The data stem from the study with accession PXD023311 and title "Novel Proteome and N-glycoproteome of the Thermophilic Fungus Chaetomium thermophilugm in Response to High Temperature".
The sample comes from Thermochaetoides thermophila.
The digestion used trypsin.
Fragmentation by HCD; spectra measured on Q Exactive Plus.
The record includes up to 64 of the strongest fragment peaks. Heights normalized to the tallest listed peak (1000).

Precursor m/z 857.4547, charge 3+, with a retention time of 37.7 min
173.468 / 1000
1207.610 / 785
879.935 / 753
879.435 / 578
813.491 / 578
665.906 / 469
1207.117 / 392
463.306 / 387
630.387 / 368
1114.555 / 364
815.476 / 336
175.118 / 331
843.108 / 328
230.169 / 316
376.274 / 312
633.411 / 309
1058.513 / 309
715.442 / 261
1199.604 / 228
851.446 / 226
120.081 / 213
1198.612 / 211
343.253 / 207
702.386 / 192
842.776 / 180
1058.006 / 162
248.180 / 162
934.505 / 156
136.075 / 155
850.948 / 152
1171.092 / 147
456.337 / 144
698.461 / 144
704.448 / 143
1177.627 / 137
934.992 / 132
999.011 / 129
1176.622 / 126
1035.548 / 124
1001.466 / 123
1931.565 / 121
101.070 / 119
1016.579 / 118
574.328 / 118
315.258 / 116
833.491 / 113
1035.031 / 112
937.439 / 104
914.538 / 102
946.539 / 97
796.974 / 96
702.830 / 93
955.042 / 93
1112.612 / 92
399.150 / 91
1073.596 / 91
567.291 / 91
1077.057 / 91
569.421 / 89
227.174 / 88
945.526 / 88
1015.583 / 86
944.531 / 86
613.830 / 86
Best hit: unidentified
Observed mass: 2569.342 Da